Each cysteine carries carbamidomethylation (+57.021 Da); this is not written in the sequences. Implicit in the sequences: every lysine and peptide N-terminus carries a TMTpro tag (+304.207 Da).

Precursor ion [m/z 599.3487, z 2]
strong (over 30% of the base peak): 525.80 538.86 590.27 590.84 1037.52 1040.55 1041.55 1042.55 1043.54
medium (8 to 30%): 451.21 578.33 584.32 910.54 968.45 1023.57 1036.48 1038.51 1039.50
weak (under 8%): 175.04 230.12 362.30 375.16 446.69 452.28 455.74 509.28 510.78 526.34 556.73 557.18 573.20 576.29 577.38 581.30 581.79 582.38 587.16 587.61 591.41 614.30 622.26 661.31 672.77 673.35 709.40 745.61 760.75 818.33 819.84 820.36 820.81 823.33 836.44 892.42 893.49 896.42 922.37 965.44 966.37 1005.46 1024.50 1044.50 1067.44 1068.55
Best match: GFLSNSIR (99%)
Modifications: only the fixed ones
Formula: C47[13C]7H89N13[15N]2O15
Calculated monoisotopic mass: 1196.6838 Da
From protein: Phosphoenolpyruvate carboxylase (ppc, A0A291Q9V6)
Location: 288-295
Organism: Streptomyces formicae
Precursor neutral mass: 1196.683 Da
Stretches of unproven order: none
Peak labels: [(175.04, "y1"), (362.30, "b1"), (375.16, "y3"), (509.28, "b2"), (576.29, "y5"), (590.27, "p-H2O²⁺"), (622.26, "b3"), (709.40, "b4"), (823.33, "b5"), (836.44, "y7"), (892.42, "b6-H2O"), (910.54, "b6"), (1023.57, "b7"), (1024.50, "b7 M+1")]

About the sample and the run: The sample is from Streptomyces formicae. For digestion, trypsin was used. Spectra from Orbitrap Eclipse, fragmentation method CID. Expect fragment mass errors of up to 0.5 m/z.